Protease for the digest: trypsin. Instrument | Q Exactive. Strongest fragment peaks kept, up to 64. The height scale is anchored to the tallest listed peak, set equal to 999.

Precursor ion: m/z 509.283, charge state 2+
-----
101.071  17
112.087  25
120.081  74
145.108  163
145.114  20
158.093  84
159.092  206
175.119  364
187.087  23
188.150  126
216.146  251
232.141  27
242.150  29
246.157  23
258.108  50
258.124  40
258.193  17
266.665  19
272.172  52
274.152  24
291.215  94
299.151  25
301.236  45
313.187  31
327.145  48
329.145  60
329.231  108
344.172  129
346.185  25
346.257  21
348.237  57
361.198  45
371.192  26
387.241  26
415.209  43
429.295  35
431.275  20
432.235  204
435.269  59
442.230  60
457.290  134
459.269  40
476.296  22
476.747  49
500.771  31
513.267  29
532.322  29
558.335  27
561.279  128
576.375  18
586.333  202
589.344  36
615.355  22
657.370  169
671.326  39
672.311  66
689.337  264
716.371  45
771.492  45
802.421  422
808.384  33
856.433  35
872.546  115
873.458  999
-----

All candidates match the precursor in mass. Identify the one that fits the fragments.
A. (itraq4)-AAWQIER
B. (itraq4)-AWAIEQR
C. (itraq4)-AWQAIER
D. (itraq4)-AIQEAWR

Chosen: D ((itraq4)-AIQEAWR). b and y ions that find a matching peak: 3 for A, 3 for B, 3 for C and 11 for D.

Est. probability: 99%
What each peak is: y1 at 175.119, y2 at 361.198, y3 at 432.235, y4 at 561.279, y5 at 689.337, y6 at 802.421, b1 at 216.146, b2 at 329.231, b3 at 457.290, b4 at 586.333, b5 at 657.370, y1-NH3 at 158.093, y2-NH3 at 344.172, y3-NH3 at 415.209, y5-H2O at 671.326, y5-NH3 at 672.311, a1 at 188.150, a2 at 301.236, a3 at 429.295, a4 at 558.335, precursor-NH3++ at 500.771, int. IQ at 242.150, int. QE at 258.108, int. AW at 258.124, int. QEA at 329.145, int. IQE at 371.192, int. IQEA at 442.230, Q immonium at 101.071, R-NH3 immonium at 112.087, W immonium at 159.092, intact tag at 145.108